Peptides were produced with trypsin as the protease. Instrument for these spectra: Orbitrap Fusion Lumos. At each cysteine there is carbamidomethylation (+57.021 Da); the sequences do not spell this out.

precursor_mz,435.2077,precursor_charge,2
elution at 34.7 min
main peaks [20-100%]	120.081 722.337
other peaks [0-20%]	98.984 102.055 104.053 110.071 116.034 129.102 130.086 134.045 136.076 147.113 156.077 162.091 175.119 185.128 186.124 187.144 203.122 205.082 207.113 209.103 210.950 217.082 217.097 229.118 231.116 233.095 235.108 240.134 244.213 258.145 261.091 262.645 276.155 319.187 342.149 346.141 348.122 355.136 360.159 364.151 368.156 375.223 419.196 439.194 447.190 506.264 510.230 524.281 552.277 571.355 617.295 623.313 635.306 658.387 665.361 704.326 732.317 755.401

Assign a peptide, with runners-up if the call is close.
- FSEMVEK [99%]

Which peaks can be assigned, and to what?
imm E = 102.055, imm M = 104.053, imm F = 120.081, y1-H2O = 129.102, y1-NH3 = 130.086, y1 = 147.113, MV-CO internal = 203.122, a2 = 207.113, SE internal = 217.082, b2-H2O = 217.097, VE internal = 229.118, MV internal = 231.116, EM-CO internal = 233.095, b2 = 235.108, y2-H2O = 258.145, EM internal = 261.091, y2 = 276.155, EMV-H2O internal = 342.149, b3-H2O = 346.141, SEM internal = 348.122, EMV internal = 360.159, b3 = 364.151, y3 = 375.223, SEMV internal = 447.190, y4 = 506.264, y5-H2O = 617.295, y5 = 635.306, y6-H2O = 704.326, y6 = 722.337

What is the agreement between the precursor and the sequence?
theoretical_mz=435.2073; error=+0.9 ppm.

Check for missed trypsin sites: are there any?
There are none.

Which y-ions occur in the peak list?
y1, y2, y3, y4, y5 and y6.

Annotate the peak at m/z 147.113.
mz=147.113; ion=y1; description=the last residue (K), charge 1+